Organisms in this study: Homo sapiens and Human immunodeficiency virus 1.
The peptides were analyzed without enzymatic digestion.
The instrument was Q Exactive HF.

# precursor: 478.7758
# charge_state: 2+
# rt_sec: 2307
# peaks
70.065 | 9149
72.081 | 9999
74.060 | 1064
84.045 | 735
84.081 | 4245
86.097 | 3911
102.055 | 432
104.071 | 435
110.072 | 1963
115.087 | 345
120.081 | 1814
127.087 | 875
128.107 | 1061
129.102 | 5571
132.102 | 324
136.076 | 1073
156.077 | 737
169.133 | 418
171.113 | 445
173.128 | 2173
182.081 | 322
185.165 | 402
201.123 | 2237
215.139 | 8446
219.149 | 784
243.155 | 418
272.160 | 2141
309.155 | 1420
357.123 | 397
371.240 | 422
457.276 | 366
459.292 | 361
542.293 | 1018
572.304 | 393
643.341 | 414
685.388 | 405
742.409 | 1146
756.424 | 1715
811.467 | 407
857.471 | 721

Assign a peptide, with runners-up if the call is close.
1. VTKQDLGPV, 0.99

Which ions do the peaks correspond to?
Imm-V 72.081, Imm-P 70.065, y2 215.139, Imm-K-NH3 84.081, Imm-L/I 86.097, b2 201.123, a2 173.128, y3 272.160, y7 756.424, b7 742.409, Imm-T 74.060, Imm-Q-NH3 84.045, y8 857.471, int. LG 171.113, b6 685.388, b5 572.304, b4 457.276

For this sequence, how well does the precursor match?
m/z (calc) = 478.7742; error = +3.3 ppm.

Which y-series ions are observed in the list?
y2, y3, y7 and y8.

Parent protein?
HLA class II histocompatibility antigen gamma chain (CD74, P04233, Homo sapiens), residues 286 to 294.

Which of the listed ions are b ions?
b2, b4, b5, b6 and b7.